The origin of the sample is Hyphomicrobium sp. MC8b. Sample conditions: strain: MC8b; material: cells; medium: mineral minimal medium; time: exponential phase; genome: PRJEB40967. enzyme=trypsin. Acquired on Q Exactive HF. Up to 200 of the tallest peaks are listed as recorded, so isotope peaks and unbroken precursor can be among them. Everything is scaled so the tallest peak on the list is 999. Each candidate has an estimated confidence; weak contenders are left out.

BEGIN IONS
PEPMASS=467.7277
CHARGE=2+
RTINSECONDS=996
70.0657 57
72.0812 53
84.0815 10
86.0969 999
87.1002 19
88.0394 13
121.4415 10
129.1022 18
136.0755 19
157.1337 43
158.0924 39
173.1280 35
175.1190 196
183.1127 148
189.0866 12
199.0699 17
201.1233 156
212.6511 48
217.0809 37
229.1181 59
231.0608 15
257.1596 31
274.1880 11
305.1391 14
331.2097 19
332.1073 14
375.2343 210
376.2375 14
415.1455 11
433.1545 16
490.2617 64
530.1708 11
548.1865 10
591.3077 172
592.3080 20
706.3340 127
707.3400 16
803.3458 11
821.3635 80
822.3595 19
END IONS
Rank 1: LDDTDTVR (99%)
Molecular formula: C37H63N11O17; Monoisotopic mass: 933.4403 Da; Precursor error: +0.5 ppm; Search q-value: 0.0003; Protein match: Glutamate--tRNA ligase (gltX, A0A1I7NWT8); Measured neutral mass: 933.441 Da
Peak annotations:
86.10,immonium L/I
375.23,y_3
175.12,y_1
591.31,y_5
201.12,a_2
706.33,y_6
821.36,y_7
490.26,y_4
229.12,b_2
72.08,immonium V
158.09,y_1-NH3
217.08,internal DT
257.16,y_2-NH3
592.31,y_5 isotope
87.10,immonium L/I isotope
822.36,y_7 isotope
199.07,internal DT-H2O
433.15,internal DTDT
707.34,y_6 isotope
231.06,internal DD
332.11,internal DDT
376.24,y_3 isotope
88.04,immonium D
189.09,internal DT-CO
274.19,y_2
803.35,y_7-H2O